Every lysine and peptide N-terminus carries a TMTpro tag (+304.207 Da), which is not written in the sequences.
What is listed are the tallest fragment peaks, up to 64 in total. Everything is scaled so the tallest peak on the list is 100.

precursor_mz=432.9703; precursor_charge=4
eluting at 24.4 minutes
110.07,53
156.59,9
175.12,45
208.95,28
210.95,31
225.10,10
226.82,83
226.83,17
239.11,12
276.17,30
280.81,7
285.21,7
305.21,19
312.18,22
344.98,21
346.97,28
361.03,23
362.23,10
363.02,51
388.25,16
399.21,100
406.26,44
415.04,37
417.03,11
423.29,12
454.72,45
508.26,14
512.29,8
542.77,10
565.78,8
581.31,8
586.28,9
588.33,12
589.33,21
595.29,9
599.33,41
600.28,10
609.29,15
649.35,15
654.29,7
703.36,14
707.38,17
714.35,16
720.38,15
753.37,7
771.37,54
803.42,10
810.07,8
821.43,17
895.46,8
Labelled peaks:
175.12,y1
312.18,y2
156.59,y2²⁺
399.21,y3
512.29,y4
599.33,y5
714.35,y6
771.37,y7
454.72,y8²⁺
406.26,b1
649.35,b3
720.38,b4
821.43,b5
508.26,b7²⁺
565.78,b8²⁺
609.29,b9²⁺
581.31,y5-H2O
753.37,y7-H2O
703.36,b4-NH3
803.42,b5-H2O
600.28,b9-H2O²⁺
225.10,internal SH
239.11,internal TH
110.07,imm. H
305.21,intact tag
Top hit: TQDATHGN(+0.98)SLSHR
Probability: 0.99
Mods: deamidation on N8
Formula: C64[13C]7H114N22[15N]2O26
Matched intensity: 54%
Precursor neutral mass: 1727.852 Da
Residues whose order the peaks leave open: Q2-D3

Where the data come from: Digestion of the proteins employed trypsin. The measurements were made on Orbitrap Fusion Lumos.